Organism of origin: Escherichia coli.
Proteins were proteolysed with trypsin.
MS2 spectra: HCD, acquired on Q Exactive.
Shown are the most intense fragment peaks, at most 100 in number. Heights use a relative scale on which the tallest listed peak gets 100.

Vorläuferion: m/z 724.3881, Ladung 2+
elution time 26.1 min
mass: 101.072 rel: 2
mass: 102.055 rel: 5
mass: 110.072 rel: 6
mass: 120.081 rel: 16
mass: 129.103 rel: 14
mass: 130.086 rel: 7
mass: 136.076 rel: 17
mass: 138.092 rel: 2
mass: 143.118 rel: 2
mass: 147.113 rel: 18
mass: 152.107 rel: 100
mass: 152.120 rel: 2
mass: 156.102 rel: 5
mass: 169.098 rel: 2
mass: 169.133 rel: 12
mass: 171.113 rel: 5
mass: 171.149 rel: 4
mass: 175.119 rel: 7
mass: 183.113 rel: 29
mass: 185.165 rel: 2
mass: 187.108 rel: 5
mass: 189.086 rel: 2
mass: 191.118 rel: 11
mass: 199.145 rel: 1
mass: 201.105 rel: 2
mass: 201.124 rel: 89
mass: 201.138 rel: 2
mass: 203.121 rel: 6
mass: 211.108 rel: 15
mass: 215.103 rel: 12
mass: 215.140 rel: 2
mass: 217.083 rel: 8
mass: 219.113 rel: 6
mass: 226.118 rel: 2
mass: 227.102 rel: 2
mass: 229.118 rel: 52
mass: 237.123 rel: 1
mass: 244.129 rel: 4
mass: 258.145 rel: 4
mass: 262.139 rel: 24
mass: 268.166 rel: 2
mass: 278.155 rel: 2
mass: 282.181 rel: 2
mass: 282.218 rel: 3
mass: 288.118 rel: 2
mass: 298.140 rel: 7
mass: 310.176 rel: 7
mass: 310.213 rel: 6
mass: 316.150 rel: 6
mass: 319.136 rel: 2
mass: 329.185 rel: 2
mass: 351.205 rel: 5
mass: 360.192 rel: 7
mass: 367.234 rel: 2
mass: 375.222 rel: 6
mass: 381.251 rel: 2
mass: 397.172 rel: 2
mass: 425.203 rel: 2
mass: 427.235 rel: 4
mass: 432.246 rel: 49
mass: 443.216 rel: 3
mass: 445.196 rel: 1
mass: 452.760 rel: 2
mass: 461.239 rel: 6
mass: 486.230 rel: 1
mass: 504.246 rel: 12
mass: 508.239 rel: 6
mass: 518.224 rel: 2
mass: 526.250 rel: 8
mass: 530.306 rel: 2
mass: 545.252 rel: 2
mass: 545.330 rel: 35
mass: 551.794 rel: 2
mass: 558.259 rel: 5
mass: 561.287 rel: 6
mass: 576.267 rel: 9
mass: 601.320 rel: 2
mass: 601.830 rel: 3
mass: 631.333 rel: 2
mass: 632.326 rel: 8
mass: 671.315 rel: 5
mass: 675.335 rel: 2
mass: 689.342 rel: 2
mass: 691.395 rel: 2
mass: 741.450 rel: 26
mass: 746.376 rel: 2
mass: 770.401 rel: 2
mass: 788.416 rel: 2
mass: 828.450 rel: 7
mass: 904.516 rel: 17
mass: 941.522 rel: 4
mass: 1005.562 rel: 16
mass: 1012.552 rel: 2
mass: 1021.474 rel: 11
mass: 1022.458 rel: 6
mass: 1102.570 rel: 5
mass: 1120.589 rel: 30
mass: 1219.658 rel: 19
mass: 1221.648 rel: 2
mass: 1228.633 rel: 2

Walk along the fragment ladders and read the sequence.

The precursor, m/z 724.3881 with charge state 2+, has neutral mass 1446.762 Da.

We read the y series from the C-terminus, starting from water plus a proton (19.018):
y1 147.113: +128.095 = K
y2 262.139: +115.026 = D
y3 375.222: +113.083 = L/I
y4 432.246: +57.024 = G
y5 545.330: +113.084 = L/I
y? 741.450: +196.120 = perhaps P + V (order unknown)
y? 904.516: +163.066 = Y
y? 1005.562: +101.046 = T
y? 1120.589: +115.027 = D
y? 1219.658: +99.069 = V
From: last y ion; to: whole peptide (MH+); difference: 228.11 = perhaps D + L/I, or E + V, or M + P (order unknown)

Take a proton (1.007) as the start and read the b series from the N-terminus:
b2 229.118: +228.111 = perhaps D + L/I, or E + V, or M + P (order unknown)
b4 443.216: +214.098 = perhaps D + V (order unknown)

The steps fix {228.111}VDTY{196.120}LGLDK, where a mass stands for residues that they leave open. L = Leu or Ile.

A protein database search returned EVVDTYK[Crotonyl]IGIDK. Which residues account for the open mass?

- EV: calculated 228.111, observed 228.111
- K[Crotonyl]: calculated 196.121, observed 196.120
Total: 1446.761 Da calculated, 1446.762 Da from the precursor.

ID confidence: 0.99
Ion assignments: 102.055 (a1), 129.103 (y1-H2O), 130.086 (y1-NH3), 136.076 (imm Y), 143.118 (IG-CO internal), 147.113 (y1), 171.113 (IG internal), 171.149 (VV-CO internal), 187.108 (VD-CO internal), 189.086 (DT-CO internal), 199.145 (VV internal), 201.124 (a2), 211.108 (b2-H2O), 215.103 (VD internal), 217.083 (DT internal), 229.118 (b2), 244.129 (y2-H2O), 262.139 (y2), 282.218 (K[Crotonyl]I-CO internal), 298.140 (VDT-H2O internal), 310.176 (b3-H2O), 310.213 (K[Crotonyl]I internal), 316.150 (VDT internal), 360.192 (YK[Crotonyl] internal), 367.234 (K[Crotonyl]IG internal), 375.222 (y3), 425.203 (b4-H2O), 432.246 (y4), 443.216 (b4), 452.760 (y7²⁺), 461.239 (TYK[Crotonyl] internal), 526.250 (b5-H2O), 545.330 (y5), 551.794 (y9-H2O²⁺), 576.267 (DTYK[Crotonyl] internal), 741.450 (y6), 904.516 (y7), 1005.562 (y8), 1102.570 (y9-H2O), 1120.589 (y9), 1219.658 (y10)